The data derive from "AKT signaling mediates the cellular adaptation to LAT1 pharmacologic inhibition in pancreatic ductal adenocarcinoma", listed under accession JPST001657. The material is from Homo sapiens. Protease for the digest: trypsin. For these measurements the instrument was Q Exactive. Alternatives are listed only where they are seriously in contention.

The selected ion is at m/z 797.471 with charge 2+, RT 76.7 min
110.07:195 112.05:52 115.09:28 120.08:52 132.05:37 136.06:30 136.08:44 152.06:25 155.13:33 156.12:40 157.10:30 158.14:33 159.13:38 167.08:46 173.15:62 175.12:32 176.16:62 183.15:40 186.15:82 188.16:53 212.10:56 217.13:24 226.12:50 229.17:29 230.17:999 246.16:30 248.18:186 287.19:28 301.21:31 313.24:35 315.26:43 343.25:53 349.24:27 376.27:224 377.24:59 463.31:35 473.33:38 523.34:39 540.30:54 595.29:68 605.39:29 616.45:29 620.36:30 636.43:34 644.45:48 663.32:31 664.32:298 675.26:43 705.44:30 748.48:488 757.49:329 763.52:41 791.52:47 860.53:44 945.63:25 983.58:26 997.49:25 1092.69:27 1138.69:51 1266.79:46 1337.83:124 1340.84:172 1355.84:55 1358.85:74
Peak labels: y1 = 376.27 | y2 = 523.34 | y3 = 636.43 | b1 = 287.19 | b2 = 644.45 | b3 = 791.52 | y4-98 = 705.44 | y6-98^2 = 605.39 | b4-98 = 860.53 | a2 = 616.45 | a3 = 763.52 | precursor-98^2 = 748.48 | imm F = 120.08 | whole tag = 230.17
Matches:
1. [+229.1629]-GK[+229.1629]FS[+79.9663]LFK[+229.1629]: 99%
PTMs: a TMT 6/10/11-plex tag on the N-terminus, a TMT 6/10/11-plex tag on K2, phosphorylation on S4 and a TMT 6/10/11-plex tag on K7
Elemental formula: C65[13C]12H124N12[15N]3O18P
Theoretical neutral mass: 1592.9300 Da
Intensity explained: 41%
Protein match: Neuroblast differentiation-associated protein AHNAK (AHNAK, Q09666)
Residues: 5766-5772
Organism: Homo sapiens